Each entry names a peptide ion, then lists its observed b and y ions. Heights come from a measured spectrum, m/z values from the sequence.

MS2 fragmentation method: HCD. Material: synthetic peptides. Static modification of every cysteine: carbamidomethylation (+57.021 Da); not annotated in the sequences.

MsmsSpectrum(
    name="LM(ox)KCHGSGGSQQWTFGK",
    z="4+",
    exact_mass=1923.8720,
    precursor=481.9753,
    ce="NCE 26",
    msms=[(147.113, 11, "y1"), (204.134, 38, "y2"), (226.629, 3, "y4++"), (261.127, 12, "b2"), (319.668, 5, "y5++"), (344.485, 4, "b10+++"), (351.203, 52, "y3"), (372.170, 4, "b6++"), (383.698, 1, "y6++"), (387.171, 9, "b11+++"), (415.686, 3, "b7++"), (444.197, 3, "b8++"), (452.250, 95, "y4"), (472.707, 29, "b9++"), (491.884, 3, "b13+++"), (516.224, 66, "b10++"), (549.252, 1, "b4"), (580.253, 65, "b11++"), (638.330, 100, "y5"), (644.282, 40, "b12++"), (686.311, 3, "b5"), (743.333, 1, "b6"), (766.388, 24, "y6")]
)

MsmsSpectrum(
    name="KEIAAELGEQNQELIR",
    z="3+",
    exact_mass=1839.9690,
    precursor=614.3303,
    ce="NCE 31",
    msms=[(175.119, 43, "y1"), (258.145, 7, "b2"), (288.203, 43, "y2"), (321.676, 1, "b6++"), (371.229, 19, "b3"), (378.219, 5, "b7++"), (386.719, 3, "y6++"), (401.287, 49, "y3"), (406.729, 2, "b8++"), (442.266, 17, "b4"), (450.749, 5, "y7++"), (471.251, 2, "b9++"), (513.303, 35, "b5"), (530.330, 72, "y4"), (592.301, 6, "b11++"), (600.323, 2, "y10++"), (642.346, 100, "b6"), (656.331, 8, "b12++"), (658.388, 51, "y5"), (720.852, 2, "b13++"), (755.430, 63, "b7"), (772.431, 84, "y6"), (812.451, 39, "b8"), (900.490, 43, "y7"), (941.494, 32, "b9"), (1029.532, 8, "y8"), (1069.552, 28, "b10"), (1086.554, 27, "y9"), (1199.638, 2, "y10")]
)

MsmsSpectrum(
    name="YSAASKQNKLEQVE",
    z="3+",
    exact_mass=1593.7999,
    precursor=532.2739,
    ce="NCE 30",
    msms=[(148.060, 82, "y1"), (247.129, 29, "y2"), (251.103, 53, "b2"), (322.140, 10, "b3"), (375.187, 7, "y3"), (393.177, 9, "b4"), (601.822, 18, "y10++"), (610.817, 8, "b11++"), (637.341, 26, "y11++"), (672.859, 100, "y12++"), (674.846, 33, "b12++"), (716.376, 99, "y13++"), (724.381, 19, "b13++"), (859.452, 7, "y7"), (987.511, 6, "y8")]
)

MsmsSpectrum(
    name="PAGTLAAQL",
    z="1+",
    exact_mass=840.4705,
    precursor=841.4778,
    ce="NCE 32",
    msms=[(169.097, 21, "b2"), (226.119, 46, "b3"), (260.160, 14, "y2"), (327.166, 98, "b4"), (331.198, 8, "y3"), (402.235, 4, "y4"), (440.250, 67, "b5"), (511.287, 100, "b6"), (515.319, 6, "y5"), (582.325, 51, "b7"), (616.366, 1, "y6"), (673.388, 2, "y7"), (710.383, 31, "b8"), (744.425, 2, "y8")]
)

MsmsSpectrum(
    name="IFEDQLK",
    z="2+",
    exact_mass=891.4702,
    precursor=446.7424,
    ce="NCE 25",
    msms=[(147.113, 3, "y1"), (260.197, 3, "y2"), (261.160, 19, "b2"), (388.255, 4, "y3"), (390.202, 9, "b3"), (503.282, 11, "y4"), (632.325, 96, "y5"), (779.393, 100, "y6")]
)

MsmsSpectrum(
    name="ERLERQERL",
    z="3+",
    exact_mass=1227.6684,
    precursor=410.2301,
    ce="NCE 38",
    msms=[(132.102, 7, "y1"), (286.151, 51, "b2"), (288.203, 18, "y2"), (342.693, 18, "b5++"), (351.206, 15, "y5++"), (399.235, 31, "b3"), (406.722, 16, "b6++"), (415.728, 100, "y6++"), (417.246, 19, "y3"), (471.244, 19, "b7++"), (472.270, 37, "y7++"), (528.278, 58, "b4"), (545.304, 39, "y4"), (684.379, 16, "b5")]
)

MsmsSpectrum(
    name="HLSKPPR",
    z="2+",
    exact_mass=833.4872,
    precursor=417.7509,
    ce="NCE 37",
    msms=[(175.119, 41, "y1"), (251.150, 48, "b2"), (272.172, 8, "y2"), (369.224, 42, "y3"), (497.319, 11, "y4"), (584.352, 100, "y5"), (697.436, 58, "y6")]
)